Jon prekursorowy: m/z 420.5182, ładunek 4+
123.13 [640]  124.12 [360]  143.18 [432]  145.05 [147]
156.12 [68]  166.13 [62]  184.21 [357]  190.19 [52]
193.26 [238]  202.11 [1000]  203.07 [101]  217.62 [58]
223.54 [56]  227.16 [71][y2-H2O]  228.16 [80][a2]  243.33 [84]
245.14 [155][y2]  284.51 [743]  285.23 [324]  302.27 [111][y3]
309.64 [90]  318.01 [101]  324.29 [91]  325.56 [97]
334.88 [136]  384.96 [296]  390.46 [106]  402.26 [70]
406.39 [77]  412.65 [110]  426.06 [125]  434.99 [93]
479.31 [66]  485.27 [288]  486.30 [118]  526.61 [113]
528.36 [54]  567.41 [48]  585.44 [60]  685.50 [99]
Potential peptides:
- VRPMLLLSLGLLAGLL (doubtful, 35%)
Neutral mass: 1678.044 Da

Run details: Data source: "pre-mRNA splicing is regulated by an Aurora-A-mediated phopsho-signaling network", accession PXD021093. The biological source of the sample is Homo sapiens. Conditions of this sample: strain: U2OS; material: whole cell extract; treatment: paclitaxel (mitotic arrest); dose: 1 µg/ml; time: 18 h; extract: anti-GFP affinity purification, on-bead digest. For digestion, trypsin was used. MS instrument: Orbitrap Fusion. MS2 resolution: low (0.5 m/z tolerance).